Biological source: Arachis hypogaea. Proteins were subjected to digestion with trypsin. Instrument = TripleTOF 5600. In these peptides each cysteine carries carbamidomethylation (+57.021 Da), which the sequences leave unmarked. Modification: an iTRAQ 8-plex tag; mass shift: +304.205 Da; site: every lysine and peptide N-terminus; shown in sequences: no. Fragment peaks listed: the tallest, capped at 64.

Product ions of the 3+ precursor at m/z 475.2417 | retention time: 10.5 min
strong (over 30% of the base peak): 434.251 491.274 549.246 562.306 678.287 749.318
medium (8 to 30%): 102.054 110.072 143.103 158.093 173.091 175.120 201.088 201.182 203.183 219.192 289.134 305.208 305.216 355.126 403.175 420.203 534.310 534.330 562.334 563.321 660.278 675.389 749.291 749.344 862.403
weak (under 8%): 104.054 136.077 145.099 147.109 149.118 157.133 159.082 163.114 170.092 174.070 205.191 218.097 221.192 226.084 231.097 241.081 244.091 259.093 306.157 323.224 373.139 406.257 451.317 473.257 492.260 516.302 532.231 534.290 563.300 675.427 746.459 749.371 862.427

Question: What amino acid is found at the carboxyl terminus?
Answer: It is arginine (R).

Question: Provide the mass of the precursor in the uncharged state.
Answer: The m/z less the proton mass (1.00728), all multiplied by 3, is 1422.703 Da.

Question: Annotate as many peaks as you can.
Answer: 175.120 y1 +R, 306.157 y2 +M, 420.203 y3 +N, 549.246 y4 +E, 678.287 y5 +E, 749.318 y6 +A, 862.403 y7 +L, 434.251 b1 +E, 491.274 b2 +G, 562.306 b3 +A, 675.389 b4 +L, 158.093 y1-NH3, 289.134 y2-NH3, 403.175 y3-NH3, 532.231 y4-NH3, 660.278 y5-H2O, 473.257 b2-H2O, 406.257 a1, 534.310 a3, 173.091 AE-CO internal, 201.088 AE internal, 226.084 EN-H2O internal, 231.097 EE-CO internal, 241.081 EE-H2O internal, 244.091 EN internal, 259.093 EE internal, 355.126 EEN-H2O internal, 373.139 EEN internal, 102.054 immonium E, 104.054 immonium M, 305.208 intact tag, 563.300 b3+i

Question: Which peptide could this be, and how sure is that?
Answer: EGALAEENMR
Posterior probability: 99%

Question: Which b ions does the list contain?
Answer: b1, b2, b3 and b4.

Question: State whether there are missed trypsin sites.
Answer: Missed cleavages: none.

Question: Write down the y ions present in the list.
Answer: y1, y2, y3, y4, y5, y6 and y7.